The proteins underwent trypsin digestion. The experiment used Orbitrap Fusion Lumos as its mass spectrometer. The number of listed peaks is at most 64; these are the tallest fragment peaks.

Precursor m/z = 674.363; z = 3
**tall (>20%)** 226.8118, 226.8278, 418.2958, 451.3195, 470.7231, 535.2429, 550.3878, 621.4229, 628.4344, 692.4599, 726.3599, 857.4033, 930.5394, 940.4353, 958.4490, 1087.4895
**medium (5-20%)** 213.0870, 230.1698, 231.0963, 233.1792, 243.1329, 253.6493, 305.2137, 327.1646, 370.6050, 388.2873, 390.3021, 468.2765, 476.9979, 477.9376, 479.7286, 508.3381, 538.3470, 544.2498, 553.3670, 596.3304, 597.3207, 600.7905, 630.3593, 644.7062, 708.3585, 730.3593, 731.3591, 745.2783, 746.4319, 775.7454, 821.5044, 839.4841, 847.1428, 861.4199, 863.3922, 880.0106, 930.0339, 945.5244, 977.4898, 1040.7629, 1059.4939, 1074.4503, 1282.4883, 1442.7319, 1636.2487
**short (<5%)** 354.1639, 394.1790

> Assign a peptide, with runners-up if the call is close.
1. (tmtpro)-YEEMTELEAAVK(tmtpro) - 0.99

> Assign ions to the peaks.
451.32 y1, 550.39 y2, 1087.49 b6, 726.36 b3, 857.40 b4, 692.46 y4, 621.42 y3, 940.44 b5-H2O, 958.45 b5, 305.21 intact tag, 597.32 b2, 468.28 b1, 821.50 y5, 243.13 internal EL, 231.10 internal TE, 213.09 internal TE-H2O, 1059.49 a6, 708.36 b3-H2O

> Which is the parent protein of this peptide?
Peptide deformylase (def, Q6MJL6), residues 74 to 85.

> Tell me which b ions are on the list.
b1, b2, b3, b4, b5 and b6.

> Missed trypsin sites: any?
There are none.